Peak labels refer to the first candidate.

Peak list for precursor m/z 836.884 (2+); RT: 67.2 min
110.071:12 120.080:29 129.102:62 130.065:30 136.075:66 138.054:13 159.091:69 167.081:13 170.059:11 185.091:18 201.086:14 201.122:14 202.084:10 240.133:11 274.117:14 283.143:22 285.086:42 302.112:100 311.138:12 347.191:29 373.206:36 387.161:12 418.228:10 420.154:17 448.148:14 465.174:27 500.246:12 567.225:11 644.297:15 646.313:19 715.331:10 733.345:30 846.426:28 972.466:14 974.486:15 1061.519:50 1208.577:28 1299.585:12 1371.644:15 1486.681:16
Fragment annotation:
m/z 120.080: F immonium
m/z 136.075: Y immonium
m/z 159.091: W immonium
m/z 201.086: y(2)-18
m/z 201.122: internal-LS
m/z 274.117: a(2)
m/z 283.143: internal-YF-28
m/z 302.112: b(2)
m/z 311.138: internal-YF
m/z 347.191: y(3)
m/z 387.161: internal-SNNA
m/z 418.228: y(4)
m/z 465.174: b(3)
m/z 646.313: y(6)
m/z 715.331: y(7)-18
m/z 733.345: y(7)
m/z 846.426: y(8)
m/z 974.486: y(9)
m/z 1061.519: y(10)
m/z 1208.577: y(11)
m/z 1371.644: y(12)
m/z 1486.681: y(13)
Hits:
- WDYFSQLSNNAKEA (very strong)
Molecular formula: C75H105N19O25
Share of listed intensity explained: 64%
Bond coverage: 10 of 13
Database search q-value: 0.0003
Species: Homo sapiens
Measured neutral mass: 1671.753 Da

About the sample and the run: The sample originates from Homo sapiens. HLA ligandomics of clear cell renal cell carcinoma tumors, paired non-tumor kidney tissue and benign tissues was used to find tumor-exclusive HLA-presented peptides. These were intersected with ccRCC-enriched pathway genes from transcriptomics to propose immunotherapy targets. Conditions of this sample: material: tumor tissue; clinical group: clear cell renal cell carcinoma; extract: HLA class II peptides (Tü39 and L243 immunoprecipitation). Enzyme field: none; sample not digested. The instrument was LTQ Orbitrap, and the fragmentation method was HCD.